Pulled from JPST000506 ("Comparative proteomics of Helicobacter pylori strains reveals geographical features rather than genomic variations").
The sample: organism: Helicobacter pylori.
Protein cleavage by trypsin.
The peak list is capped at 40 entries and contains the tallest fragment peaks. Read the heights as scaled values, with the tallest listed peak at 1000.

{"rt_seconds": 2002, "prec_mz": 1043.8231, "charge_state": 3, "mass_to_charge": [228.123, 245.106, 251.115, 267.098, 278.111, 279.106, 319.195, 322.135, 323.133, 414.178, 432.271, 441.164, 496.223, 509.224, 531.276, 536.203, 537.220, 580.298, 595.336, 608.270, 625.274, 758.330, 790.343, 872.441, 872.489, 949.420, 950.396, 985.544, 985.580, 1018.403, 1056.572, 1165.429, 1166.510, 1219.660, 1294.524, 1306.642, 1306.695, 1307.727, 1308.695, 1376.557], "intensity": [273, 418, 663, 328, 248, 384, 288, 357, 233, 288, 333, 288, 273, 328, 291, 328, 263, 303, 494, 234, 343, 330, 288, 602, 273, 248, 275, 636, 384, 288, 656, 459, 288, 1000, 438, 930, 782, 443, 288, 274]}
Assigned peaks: 319.195 (y3 +ATK), 432.271 (y4 +L), 595.336 (y5 +Y), 872.441 (y7 +YN), 985.544 (y8 +I), 1056.572 (y9 +A), 1306.642 (y11 +SY), 536.203 (b4), 1165.429 (b9), 1018.403 (b8-18), 1376.557 (b11-18), 251.115 (a2), 322.135 (SYA internal)
Leading candidate: FMEQFHESEQTTTNISYAIYNYLATK
Assignment confidence: weak
Not ruled out: -